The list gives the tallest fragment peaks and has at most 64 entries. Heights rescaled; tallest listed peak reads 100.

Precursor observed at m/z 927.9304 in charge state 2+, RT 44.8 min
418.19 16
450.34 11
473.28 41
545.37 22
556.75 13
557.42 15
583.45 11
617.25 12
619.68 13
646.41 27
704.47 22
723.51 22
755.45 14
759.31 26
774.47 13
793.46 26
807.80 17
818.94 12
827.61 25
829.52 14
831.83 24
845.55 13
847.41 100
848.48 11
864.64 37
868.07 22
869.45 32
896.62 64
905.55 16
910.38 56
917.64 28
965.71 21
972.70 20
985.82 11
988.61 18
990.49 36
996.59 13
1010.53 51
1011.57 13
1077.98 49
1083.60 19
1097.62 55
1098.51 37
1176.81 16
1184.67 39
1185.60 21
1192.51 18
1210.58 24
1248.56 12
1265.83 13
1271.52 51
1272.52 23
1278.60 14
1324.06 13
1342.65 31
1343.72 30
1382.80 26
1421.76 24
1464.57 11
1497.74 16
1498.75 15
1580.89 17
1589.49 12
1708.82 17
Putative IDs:
* NGEVLASSSYPNYDPNK (prob. 0.99)
Modifications: none
Formula: C80H119N21O30
Error: +1.7 ppm
Explained intensity: 41%
Stretches of unproven order: N1-L5, P11-Y13, P15-N16
Ion assignments: y(7) (847.41), y(9) (1097.62), y(11) (1271.52), y(8) (1010.53), y(4) (473.28), y(10) (1184.67), y(9) iso1 (1098.51), b(10)-H2O (990.49), y(12) (1342.65), y(12) iso1 (1343.72), b(13) (1382.80), y(11) iso1 (1272.52), y(10) iso1 (1185.60), b(16) (1708.82), b(14) (1497.74), b(14) iso1 (1498.75), y(7)-H2O (829.52), y(8) iso1 (1011.57), b(9) (845.55), y(7) iso1 (848.48)

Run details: The analysed material came from Clostridioides difficile 050-P50-2011. The sample: material: cells (cytoplasmic proteome); genotype: wild type; treatment: high iron; dose: 15 µM iron; time: exponential growth phase; medium: Clostridium difficile minimal medium (CDMM). The digestion used trypsin. The instrument was LTQ Orbitrap Elite, and the fragmentation method was CID. Low-resolution MS/MS; allow 0.5 m/z on fragment masses.